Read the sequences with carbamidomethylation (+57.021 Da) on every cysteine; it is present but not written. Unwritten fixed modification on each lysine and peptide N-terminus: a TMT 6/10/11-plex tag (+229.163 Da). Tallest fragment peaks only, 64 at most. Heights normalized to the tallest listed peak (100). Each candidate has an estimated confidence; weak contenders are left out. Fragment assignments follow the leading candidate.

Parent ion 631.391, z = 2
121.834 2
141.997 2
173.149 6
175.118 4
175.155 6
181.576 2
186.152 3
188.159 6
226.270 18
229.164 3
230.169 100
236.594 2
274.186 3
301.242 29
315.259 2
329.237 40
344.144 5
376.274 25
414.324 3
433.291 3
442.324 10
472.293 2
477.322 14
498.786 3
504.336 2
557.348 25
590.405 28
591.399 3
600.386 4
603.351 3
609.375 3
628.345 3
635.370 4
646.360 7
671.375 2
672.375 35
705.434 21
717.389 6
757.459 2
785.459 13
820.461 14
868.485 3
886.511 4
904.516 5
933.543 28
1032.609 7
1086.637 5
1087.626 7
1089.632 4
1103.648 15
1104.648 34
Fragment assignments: 376.274 y1, 477.322 y2, 590.405 y3, 705.434 y4, 820.461 y5, 933.543 y6, 329.237 b1, 442.324 b2, 557.348 b3, 672.375 b4, 785.459 b5, 886.511 b6, 301.242 a1, 414.324 a2, 757.459 a5, 344.144 internal LDD, 230.169 intact tag
Suggested sequence: VLDDLTK
Probability correct: 99%
Modifications: only the fixed ones
Molecular formula: C51[13C]8H102N10[15N]2O17
Explained intensity: 68%
Bonds covered: 6 of 6
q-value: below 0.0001
Protein match: E3 ubiquitin-protein ligase listerin (LTN1, O94822)
Position in protein: 701-707
Organism: Homo sapiens

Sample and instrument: Origin (species): Homo sapiens. The sample: strain: SaOS-2; material: osteosarcoma cells; tmt mix: MST4 overexpression and empty vector control, three replicates each. Enzyme: trypsin. Recorded with HCD fragmentation (instrument: Orbitrap Fusion).